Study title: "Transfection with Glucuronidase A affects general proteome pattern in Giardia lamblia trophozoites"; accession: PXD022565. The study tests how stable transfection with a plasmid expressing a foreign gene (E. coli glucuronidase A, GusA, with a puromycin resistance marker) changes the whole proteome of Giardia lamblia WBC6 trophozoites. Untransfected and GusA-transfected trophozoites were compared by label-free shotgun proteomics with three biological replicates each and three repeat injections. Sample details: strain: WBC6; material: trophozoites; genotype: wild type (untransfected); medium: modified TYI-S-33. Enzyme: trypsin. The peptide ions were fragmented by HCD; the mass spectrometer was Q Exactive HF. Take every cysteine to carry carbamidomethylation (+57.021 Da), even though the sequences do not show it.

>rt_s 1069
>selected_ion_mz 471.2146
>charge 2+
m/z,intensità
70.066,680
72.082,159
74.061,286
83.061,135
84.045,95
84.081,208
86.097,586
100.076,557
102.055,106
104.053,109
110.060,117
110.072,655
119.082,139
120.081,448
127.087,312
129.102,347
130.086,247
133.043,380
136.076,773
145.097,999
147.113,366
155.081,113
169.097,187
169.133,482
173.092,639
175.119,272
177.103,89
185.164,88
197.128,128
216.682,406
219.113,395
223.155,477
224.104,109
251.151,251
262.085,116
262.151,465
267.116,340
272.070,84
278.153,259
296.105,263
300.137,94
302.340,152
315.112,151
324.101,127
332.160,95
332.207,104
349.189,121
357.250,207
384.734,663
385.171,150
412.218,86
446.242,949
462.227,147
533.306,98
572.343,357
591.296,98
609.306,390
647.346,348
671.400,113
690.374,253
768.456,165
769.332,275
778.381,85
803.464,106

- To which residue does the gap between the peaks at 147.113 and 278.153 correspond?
  Gap of 131.040 observed, consistent with residue mass 131.040 for methionine (M).

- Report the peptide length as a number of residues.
  It contains 8 residues.

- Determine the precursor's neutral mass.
  (m/z − 1.00728) × 2 = 940.415 Da.

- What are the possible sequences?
  ATCYPAMK (prob. 0.99)

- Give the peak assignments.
  70.066  imm. P
74.061  imm. T
84.081  imm. K-NH3
104.053  imm. M
129.102  y_1-H2O
130.086  y_1-NH3
133.043  imm. C(cam)
136.076  imm. Y
145.097  a_2
147.113  y_1
155.081  b_2-H2O
173.092  b_2
278.153  y_2
300.137  int. PAM
315.112  b_3-H2O
332.160  y_3-NH3
349.189  y_3
385.171  y_6++
446.242  y_4
609.306  y_5
769.332  y_6

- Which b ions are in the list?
  b2.